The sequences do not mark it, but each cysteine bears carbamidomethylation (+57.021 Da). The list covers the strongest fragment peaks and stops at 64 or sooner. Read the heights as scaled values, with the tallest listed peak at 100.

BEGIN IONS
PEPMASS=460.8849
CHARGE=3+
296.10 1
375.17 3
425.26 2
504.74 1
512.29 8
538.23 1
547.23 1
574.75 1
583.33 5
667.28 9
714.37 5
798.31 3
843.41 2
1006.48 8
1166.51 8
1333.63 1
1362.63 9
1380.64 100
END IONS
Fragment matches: 425.26 [y_3 +HLR] | 512.29 [y_4 +S] | 583.33 [y_5 +A] | 714.37 [y_6 +M] | 843.41 [y_7 +E] | 1006.48 [y_8 +Y] | 1166.51 [y_9 +C] | 375.17 [b_2 +K(+86.04)C] | 538.23 [b_3 +Y] | 667.28 [b_4 +E] | 798.31 [b_5 +M] | 547.23 [b_8++ +ASH] | 574.75 [y_9-H2O++] | 1380.64 [precursor]
Candidate peptides: {"K(+86.04)CYEMASHLR": "very likely, 90%"}
Modified residues: hydroxyisobutyrylation on K1 | Elemental formula: C58H93N17O18S2 | Precursor mass error: +0.2 ppm | Share of listed intensity explained: 93% | Bonds covered: 8 of 9 | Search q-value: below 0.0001 | Taxon: Mus musculus | Observed mass: 1379.633 Da

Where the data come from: Species: Mus musculus. The sample: material: kidney. Digestion enzyme: trypsin. For these measurements the instrument was timsTOF Pro. The software merged each recognised isotope cluster into one peak at charge 1.